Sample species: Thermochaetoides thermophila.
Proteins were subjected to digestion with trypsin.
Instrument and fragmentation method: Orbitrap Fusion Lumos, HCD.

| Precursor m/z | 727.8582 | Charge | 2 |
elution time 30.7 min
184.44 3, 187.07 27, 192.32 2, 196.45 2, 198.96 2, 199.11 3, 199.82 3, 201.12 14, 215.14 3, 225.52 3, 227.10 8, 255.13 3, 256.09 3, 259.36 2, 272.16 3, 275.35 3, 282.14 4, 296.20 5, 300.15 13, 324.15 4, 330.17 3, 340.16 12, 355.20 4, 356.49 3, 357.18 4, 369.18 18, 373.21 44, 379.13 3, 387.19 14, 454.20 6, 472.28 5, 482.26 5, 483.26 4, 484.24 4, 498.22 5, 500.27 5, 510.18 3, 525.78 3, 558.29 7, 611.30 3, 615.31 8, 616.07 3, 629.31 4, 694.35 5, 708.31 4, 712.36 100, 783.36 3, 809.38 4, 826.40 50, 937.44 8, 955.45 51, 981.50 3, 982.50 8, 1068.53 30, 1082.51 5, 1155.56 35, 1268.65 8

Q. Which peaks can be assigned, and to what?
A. 373.21 = y(3) +PEK | 558.29 = y(5) +GQ | 615.31 = y(6) +G | 712.36 = y(7) +P | 826.40 = y(8) +N | 955.45 = y(9) +E | 1068.53 = y(10) +L | 1155.56 = y(11) +S | 1268.65 = y(12) +L | 187.07 = b(2) +GE | 300.15 = b(3) +L | 387.19 = b(4) +S | 500.27 = b(5) +L | 629.31 = b(6) +E | 1082.51 = b(11) | 355.20 = y(3)-H2O | 483.26 = y(4)-H2O | 484.24 = y(4)-NH3 | 694.35 = y(7)-H2O | 809.38 = y(8)-NH3 | 282.14 = b(3)-H2O | 369.18 = b(4)-H2O | 482.26 = b(5)-H2O | 611.30 = b(6)-H2O | 272.16 = a(3) | 472.28 = a(5) | 199.11 = int. PE-CO | 201.12 = int. LS | 227.10 = int. PE | 330.17 = int. ELS | 340.16 = int. PGGQ | 357.18 = int. LEN

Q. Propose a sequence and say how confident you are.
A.
1. GELSLENPGGQPEK (near certain)